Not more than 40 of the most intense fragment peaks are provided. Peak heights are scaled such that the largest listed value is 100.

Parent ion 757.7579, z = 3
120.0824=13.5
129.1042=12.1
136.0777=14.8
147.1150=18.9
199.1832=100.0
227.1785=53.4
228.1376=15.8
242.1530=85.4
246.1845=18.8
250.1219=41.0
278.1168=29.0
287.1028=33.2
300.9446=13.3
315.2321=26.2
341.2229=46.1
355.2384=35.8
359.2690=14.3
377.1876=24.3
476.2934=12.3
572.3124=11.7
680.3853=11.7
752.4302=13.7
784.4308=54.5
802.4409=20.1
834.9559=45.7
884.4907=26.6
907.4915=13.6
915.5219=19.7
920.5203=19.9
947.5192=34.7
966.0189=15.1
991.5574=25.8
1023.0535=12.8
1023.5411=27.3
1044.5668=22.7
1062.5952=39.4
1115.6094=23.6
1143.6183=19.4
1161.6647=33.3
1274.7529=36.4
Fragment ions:
y1 +K: 147.12
y2 +V: 246.18
y3 +I: 359.27
y8: 907.49
y10 +HV: 1143.62
y10²⁺: 572.31
y14²⁺: 784.43
y15²⁺ +T: 834.96
y16²⁺ +V: 884.49
y17²⁺ +Y: 966.02
y18²⁺ +N: 1023.05
b2 +LL: 227.18
b3 +N: 341.22
y1-H2O: 129.10
y14-CH4SO²⁺: 752.43
a2: 199.18
int. NYV: 377.19
imm. Y: 136.08
Suggested sequence: LLNYVTPDIVHVM(+15.99)MNGVIVK (confidence 50%) or LLNYVTPDIVHVMM(+15.99)NGVIVK (confidence 45%)
Too few site-determining ions to place the modification firmly.
Protein: Fe-S cluster assembly ATPase SufC (sufC, A0AAW9K147) | Protein positions: 207-226 | Organism: Carnobacterium maltaromaticum
Likely also present: IQIVAAGDVFILEK/2 at m/z 758.46, with b2 242.15, b3 355.24, y8 920.52, y9 991.56, y10 1062.60, y11 1161.66, y12 1274.75

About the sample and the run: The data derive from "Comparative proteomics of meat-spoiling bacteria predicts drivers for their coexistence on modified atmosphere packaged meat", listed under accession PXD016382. Sample details: material: bacterial cells; medium: meat simulation medium; time: exponential growth phase. Protease used: trypsin. The mass spectrometer used was Q Exactive HF-X, with HCD as the fragmentation method.